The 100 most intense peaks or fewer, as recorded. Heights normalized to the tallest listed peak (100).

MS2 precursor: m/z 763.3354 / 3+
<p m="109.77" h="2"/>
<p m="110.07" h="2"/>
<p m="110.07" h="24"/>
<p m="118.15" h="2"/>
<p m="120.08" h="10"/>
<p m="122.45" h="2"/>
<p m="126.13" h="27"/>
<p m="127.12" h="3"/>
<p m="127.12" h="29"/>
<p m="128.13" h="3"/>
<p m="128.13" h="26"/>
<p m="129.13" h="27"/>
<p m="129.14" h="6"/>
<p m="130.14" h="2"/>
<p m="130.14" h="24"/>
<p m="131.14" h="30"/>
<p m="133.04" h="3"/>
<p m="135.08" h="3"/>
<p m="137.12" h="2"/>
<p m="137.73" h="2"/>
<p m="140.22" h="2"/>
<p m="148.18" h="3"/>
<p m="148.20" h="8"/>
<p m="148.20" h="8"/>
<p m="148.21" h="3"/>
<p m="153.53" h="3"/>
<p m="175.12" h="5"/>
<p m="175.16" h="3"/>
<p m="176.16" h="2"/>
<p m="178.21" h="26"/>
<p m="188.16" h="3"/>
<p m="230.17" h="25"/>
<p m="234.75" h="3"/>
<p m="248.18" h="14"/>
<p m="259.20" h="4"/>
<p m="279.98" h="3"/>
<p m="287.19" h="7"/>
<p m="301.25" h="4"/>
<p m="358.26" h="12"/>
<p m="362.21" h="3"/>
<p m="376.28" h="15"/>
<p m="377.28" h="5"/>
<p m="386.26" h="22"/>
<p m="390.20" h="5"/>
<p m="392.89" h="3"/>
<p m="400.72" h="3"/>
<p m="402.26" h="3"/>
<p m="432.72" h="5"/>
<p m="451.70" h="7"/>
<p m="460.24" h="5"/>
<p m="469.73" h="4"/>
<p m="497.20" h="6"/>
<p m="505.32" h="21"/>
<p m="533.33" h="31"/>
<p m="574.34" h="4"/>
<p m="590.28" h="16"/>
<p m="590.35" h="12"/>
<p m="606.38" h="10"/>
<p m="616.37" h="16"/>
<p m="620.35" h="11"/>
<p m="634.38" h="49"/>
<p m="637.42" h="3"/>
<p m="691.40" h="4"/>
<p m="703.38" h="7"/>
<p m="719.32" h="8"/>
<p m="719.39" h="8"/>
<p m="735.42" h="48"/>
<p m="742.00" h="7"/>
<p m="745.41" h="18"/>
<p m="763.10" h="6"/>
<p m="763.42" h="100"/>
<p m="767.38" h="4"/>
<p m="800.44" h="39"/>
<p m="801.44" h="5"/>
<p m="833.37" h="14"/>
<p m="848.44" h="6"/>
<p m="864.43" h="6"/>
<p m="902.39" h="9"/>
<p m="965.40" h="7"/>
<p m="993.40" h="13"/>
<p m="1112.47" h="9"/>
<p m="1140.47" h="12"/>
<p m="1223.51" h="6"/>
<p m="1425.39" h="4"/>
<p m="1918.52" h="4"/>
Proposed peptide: [+229.1629]-C[+57.0215]AEENC[+57.0215]FM[+15.9949]HPM[+15.9949]DEK[+229.1629] (near certain, 98%)
Molecular formula: C88[13C]8H148N22[15N]2O32S4
Cleavages seen: 11 of 13
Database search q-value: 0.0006
From protein: Complement C3 (C3, A0ABI8ASK7)
Residues: 1591-1604
Taxon: Felis catus
Residues whose order the peaks leave open: A2-E3, M8-H9
Peak assignments:
mz,ion
110.07,imm H
120.08,imm F
126.13,reporter
127.12,reporter
127.12,reporter
128.13,reporter
128.13,reporter
129.13,reporter
129.14,reporter
130.14,reporter
130.14,reporter
131.14,reporter
133.04,imm C(cam)
230.17,whole tag
358.26,y1-H2O+
362.21,a1+
376.28,y1+
377.28,y1+ isotope
390.20,b1+
400.72,y5-CH4SO++
432.72,y5++
505.32,y2+
590.28,b3+
620.35,y3+
703.38,y4-CH4SO+
719.32,b4+
742.00,parent-CH4SO+++
767.38,y4+
800.44,y5-CH4SO+
801.44,y5-CH4SO+ isotope
833.37,b5+
864.43,y5+
965.40,a6+
993.40,b6+
1112.47,a7+
1140.47,b7+
1223.51,b8-CH4SO+

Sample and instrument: Source species: Felis catus. Automated serum protein digestion on a liquid handler; nano RP-LC (C18, 50 cm, 180 min) on Orbitrap Fusion Lumos, positive DDA with HCD; cohort 2 used Vanquish Neo and FAIMS Pro (CV -45/-60/-75 V). Proteins were proteolysed with trypsin. Instrument used: Orbitrap Fusion Lumos.